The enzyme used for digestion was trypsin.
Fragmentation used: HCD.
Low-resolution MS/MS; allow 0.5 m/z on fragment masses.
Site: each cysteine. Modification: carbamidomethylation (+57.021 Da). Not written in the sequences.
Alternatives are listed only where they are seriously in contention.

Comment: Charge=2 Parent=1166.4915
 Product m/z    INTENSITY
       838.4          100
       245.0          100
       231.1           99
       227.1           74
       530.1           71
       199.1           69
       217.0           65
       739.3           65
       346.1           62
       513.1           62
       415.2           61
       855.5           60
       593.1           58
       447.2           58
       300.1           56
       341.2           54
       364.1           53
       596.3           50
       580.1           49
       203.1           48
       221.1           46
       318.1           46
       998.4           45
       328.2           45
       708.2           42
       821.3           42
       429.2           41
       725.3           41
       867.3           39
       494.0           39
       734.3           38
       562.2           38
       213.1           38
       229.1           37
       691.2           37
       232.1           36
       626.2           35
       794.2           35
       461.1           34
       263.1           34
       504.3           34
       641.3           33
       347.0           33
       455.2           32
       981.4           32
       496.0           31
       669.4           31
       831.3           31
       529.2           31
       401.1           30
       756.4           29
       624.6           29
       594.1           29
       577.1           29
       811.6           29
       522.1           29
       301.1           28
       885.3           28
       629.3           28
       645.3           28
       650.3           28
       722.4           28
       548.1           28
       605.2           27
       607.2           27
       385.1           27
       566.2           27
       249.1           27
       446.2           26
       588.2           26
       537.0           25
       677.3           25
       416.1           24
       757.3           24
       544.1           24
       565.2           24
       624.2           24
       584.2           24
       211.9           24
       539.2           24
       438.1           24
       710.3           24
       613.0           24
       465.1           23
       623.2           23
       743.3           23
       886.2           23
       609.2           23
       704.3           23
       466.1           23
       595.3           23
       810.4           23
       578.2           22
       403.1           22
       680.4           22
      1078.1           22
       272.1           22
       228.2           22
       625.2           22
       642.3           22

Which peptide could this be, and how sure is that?
1. LLNNWDVCADM(ox)VGTFTDTED (prob. 0.99)

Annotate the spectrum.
{"199.1": "a2", "227.1": "b2", "263.1": "y2", "341.2": "b3", "364.1": "y3", "438.1": "b4-NH3", "455.2": "b4", "580.1": "y5", "623.2": "b5-H2O", "624.2": "b5-NH3", "641.3": "b5", "756.4": "b6", "810.4": "y7-H2O", "855.5": "b7", "885.3": "y8"}

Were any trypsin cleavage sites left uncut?
Missed sites: 0.

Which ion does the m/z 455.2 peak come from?
The ion b4 gives the peak at m/z 455.2; it corresponds to the first 4 residues (LLNN), charge 1+.

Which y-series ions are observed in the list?
y2, y3, y5 and y8.

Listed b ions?
b2, b3, b4, b5, b6 and b7.